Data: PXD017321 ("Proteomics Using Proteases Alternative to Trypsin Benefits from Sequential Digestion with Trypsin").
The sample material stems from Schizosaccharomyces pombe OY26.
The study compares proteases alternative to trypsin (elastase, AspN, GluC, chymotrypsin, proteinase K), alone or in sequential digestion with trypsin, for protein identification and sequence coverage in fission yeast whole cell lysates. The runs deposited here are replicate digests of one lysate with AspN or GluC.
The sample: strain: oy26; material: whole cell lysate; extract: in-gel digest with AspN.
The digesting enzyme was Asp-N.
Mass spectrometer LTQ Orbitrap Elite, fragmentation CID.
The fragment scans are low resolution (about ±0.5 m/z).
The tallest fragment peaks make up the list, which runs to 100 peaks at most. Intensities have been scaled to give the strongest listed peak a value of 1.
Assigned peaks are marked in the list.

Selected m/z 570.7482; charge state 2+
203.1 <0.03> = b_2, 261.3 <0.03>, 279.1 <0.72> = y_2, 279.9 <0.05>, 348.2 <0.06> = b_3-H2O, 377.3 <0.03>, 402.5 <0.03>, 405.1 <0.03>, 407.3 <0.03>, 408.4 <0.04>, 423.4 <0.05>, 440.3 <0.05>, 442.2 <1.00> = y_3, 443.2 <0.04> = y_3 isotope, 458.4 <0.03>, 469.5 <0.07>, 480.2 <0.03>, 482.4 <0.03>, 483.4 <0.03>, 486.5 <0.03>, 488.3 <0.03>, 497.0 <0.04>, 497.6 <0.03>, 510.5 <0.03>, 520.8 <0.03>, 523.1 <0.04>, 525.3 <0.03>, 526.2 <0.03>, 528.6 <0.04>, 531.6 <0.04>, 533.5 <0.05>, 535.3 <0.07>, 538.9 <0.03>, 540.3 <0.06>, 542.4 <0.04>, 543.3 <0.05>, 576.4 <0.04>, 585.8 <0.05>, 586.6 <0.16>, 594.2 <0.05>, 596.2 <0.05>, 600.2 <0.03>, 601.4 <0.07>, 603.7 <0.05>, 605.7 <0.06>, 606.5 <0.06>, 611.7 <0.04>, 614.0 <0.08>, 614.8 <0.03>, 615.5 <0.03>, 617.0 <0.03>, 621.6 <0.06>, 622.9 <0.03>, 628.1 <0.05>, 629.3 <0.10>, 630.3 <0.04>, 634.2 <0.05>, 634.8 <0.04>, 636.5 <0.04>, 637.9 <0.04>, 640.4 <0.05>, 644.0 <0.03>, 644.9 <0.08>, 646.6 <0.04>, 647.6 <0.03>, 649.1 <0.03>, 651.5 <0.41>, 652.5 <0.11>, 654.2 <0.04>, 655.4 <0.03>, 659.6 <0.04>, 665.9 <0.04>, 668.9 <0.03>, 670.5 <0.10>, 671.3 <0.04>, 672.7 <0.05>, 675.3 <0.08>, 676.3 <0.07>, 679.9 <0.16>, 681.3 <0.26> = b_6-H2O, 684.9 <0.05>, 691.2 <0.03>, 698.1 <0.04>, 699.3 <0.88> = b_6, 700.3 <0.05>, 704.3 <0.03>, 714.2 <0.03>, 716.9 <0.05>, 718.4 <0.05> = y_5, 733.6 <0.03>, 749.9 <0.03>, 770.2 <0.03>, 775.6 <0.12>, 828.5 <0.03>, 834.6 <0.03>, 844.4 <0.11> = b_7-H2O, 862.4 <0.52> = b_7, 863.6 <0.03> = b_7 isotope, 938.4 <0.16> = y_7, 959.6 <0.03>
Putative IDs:
  DSYGYIYPY	confident, 99%
Modifications: none
Elemental formula: C56H69N9O17
Calculated monoisotopic mass: 1139.4811 Da
Precursor error: +0.6 ppm
Intensity explained: 46%
Backbone bonds with an ion: 4 of 8
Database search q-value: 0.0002
Organism: Schizosaccharomyces pombe
Order not fixed by the main ion series: D1-S2, Y3-G4, Y5-I6, P8-Y9